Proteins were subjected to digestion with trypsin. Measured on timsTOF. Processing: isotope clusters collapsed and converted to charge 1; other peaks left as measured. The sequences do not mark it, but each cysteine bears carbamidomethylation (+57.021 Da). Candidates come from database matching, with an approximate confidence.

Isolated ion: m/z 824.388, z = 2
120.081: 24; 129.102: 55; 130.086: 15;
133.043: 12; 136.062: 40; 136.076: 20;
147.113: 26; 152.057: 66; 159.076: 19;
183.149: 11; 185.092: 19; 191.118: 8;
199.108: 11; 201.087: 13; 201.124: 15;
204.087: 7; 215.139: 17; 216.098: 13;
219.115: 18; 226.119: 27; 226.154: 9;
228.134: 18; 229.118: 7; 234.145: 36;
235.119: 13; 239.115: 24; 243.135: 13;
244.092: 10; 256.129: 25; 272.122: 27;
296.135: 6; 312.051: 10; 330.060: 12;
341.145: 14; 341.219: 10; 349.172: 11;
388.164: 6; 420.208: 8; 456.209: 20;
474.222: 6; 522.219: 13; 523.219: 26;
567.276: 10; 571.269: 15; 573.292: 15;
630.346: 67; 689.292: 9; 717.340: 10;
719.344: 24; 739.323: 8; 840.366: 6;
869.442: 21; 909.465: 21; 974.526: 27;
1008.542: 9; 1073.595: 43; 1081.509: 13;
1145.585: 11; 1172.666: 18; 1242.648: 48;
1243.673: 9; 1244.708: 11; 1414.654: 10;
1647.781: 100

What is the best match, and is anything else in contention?
* SASCPHVTLQFADSK: 0.90

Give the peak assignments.
mz,ion
1647.78,precursor
129.10,y1-H2O
1242.65,y11
234.15,y2
147.11,y1
120.08,imm. F
909.47,y8
159.08,b2
130.09,y1-NH3
1081.51,b10
133.04,imm. C(cam)
349.17,y3
1145.59,y10
567.28,y5
1008.54,y9
739.32,b7
420.21,y4
840.37,b8

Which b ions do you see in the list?
b2, b7, b8 and b10.